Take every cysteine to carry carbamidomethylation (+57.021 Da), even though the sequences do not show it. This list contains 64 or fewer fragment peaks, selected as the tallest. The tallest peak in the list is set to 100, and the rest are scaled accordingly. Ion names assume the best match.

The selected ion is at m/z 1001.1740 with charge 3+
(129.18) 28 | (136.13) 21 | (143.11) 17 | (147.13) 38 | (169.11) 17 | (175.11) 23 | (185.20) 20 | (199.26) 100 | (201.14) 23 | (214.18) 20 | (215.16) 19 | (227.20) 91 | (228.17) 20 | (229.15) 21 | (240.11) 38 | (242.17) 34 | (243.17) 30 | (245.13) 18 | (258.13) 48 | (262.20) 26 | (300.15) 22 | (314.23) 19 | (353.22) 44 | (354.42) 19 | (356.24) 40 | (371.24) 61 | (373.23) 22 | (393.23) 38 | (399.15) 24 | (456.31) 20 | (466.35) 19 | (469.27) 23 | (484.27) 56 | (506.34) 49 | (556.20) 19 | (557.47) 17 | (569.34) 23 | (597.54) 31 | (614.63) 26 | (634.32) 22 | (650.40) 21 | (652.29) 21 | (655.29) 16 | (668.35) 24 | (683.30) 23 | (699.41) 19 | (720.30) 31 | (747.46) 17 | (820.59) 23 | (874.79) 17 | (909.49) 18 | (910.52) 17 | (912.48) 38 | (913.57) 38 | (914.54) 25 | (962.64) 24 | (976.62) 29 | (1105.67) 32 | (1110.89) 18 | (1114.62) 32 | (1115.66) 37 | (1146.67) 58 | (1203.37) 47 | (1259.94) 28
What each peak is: 147.13 is y1, 262.20 is y2, 393.23 is y3, 506.34 is y4, 634.32 is y5, 747.46 is y6, 976.62 is y8, 1105.67 is y9, 1146.67 is y19^2, 1203.37 is y20^2, 1259.94 is y21^2, 227.20 is b2, 356.24 is b3, 484.27 is b4, 597.54 is b5, 129.18 is y1-H2O, 245.13 is y2-NH3, 466.35 is b4-H2O, 199.26 is a2, 456.31 is a4, 136.13 is immonium Y
First choice: LLEQILADEETHIDYLETQLQLMDK
Certainty: 99%
Other candidates: none
PTMs: none | Formula: C132H213N31O46S | Theoretical neutral mass: 3000.5002 Da | Mass error: +0.0 ppm | Matched intensity: 43% | Bond coverage: 13 of 24 | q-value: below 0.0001 | Source protein: Bacterioferritin (bfr, I7G9Y1) | Position in protein: 119-143 | Organism: Mycolicibacterium smegmatis | Measured neutral mass: 3000.500 Da | Order not fixed by the main ion series: A7-L16, T18-Q19

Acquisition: Organism(s): Mycolicibacterium smegmatis. The sample: material: whole cells; medium: Middlebrook 7H9; time: mid-exponential phase (OD600 0.8); genotype: wild type. Digestion was done with trypsin. Recorded on Orbitrap Fusion. Fragments were measured at unit resolution, so match them within 0.5 m/z.